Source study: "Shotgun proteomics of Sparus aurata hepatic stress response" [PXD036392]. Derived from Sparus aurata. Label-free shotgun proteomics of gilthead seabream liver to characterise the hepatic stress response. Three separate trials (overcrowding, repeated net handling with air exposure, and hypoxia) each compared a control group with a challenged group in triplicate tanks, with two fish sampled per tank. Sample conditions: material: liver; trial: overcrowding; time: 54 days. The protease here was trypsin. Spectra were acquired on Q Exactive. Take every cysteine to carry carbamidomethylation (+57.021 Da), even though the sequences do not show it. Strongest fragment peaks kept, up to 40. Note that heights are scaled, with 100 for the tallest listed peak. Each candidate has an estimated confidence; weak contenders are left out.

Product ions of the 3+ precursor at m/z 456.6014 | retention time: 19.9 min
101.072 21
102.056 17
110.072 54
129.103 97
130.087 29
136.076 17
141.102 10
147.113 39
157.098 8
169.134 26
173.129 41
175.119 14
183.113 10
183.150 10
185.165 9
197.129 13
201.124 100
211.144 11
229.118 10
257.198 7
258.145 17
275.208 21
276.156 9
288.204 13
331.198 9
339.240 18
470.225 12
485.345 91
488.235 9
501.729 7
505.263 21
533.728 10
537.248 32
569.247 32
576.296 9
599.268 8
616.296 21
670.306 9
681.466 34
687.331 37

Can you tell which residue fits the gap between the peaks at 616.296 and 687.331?
Observed 71.035, residue mass 71.037, matched to alanine (A).

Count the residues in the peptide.
Number of residues: 12.

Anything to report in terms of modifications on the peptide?
No, none to report.

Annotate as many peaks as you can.
101.07 [imm. Q], 102.06 [imm. E], 129.10 [y1-H2O], 130.09 [y1-NH3], 147.11 [y1], 257.20 [y2-H2O], 258.15 [b2], 275.21 [y2], 339.24 [internal-PLK], 470.23 [b4-H2O], 485.35 [y4], 488.24 [b4], 599.27 [b5-NH3], 616.30 [b5], 670.31 [b6-NH3], 681.47 [y6], 687.33 [b6]

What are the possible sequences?
KEETQAPVPLKK 0.99

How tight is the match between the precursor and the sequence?
Referenced to the computed m/z of 456.6013, the error is +0.3 ppm.